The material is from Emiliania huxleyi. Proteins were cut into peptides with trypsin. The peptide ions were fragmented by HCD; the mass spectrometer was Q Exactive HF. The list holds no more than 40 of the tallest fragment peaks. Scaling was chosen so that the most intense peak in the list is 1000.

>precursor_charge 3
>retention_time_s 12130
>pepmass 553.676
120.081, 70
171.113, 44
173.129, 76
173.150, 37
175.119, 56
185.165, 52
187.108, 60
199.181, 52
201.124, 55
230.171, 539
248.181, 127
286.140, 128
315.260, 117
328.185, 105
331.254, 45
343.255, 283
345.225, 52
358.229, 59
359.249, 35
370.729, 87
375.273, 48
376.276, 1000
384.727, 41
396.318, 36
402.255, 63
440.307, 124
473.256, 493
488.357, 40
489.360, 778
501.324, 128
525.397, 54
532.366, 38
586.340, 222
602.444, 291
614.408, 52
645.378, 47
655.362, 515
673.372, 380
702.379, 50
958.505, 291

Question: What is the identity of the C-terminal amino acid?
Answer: The residue is lysine (K).

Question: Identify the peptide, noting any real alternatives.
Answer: [TMT6plex]-GADLSLGDVLLK[TMT6plex]
Confidence: secure, 99%
Runners-up: none found

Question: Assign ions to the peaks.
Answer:
LG internal	171.113
LS-CO internal	173.129
LS internal	201.124
intact tag	230.171
LGD internal	286.140
DVL internal	328.185
b2	358.229
y1-NH3	359.249
y1	376.276
b3	473.256
y2	489.360
b4	586.340
y3	602.444
a5	645.378
b5-H2O	655.362
b5	673.372
b8	958.505